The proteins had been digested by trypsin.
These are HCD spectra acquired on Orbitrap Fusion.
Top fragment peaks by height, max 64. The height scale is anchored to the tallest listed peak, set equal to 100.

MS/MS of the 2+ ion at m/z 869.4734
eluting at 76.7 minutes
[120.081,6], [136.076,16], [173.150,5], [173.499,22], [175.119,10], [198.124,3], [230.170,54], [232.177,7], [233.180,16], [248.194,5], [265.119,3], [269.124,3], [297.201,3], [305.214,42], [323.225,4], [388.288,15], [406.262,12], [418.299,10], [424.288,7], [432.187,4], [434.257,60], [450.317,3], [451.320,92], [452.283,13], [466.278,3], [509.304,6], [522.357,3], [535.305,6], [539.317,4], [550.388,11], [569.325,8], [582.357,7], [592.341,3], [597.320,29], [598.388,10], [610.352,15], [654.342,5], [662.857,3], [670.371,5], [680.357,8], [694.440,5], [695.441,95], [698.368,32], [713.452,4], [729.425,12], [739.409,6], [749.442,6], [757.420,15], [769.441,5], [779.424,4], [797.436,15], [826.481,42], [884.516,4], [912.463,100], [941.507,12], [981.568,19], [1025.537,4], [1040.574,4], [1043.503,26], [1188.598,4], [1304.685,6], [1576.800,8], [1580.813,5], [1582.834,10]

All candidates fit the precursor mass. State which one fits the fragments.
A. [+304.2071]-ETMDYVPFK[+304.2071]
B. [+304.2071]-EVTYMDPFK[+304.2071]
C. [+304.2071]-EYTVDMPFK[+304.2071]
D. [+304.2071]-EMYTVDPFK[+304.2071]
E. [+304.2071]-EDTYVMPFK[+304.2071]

C. b and y ions with a match: 7 for A, 8 for B, 13 for C, 6 for D and 8 for E.

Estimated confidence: 0.99
Fragment annotation: 120.081 imm. F; 136.076 imm. Y; 265.119 YT internal; 305.214 whole tag; 406.262 a1; 434.257 b1; 451.320 y1; 569.325 a2; 597.320 b2; 598.388 y2; 670.371 a3; 680.357 b3-H2O; 695.441 y3; 698.368 b3; 769.441 a4; 779.424 b4-H2O; 797.436 b4; 826.481 y4; 912.463 b5; 941.507 y5; 1040.574 y6; 1043.503 b6; 1304.685 y8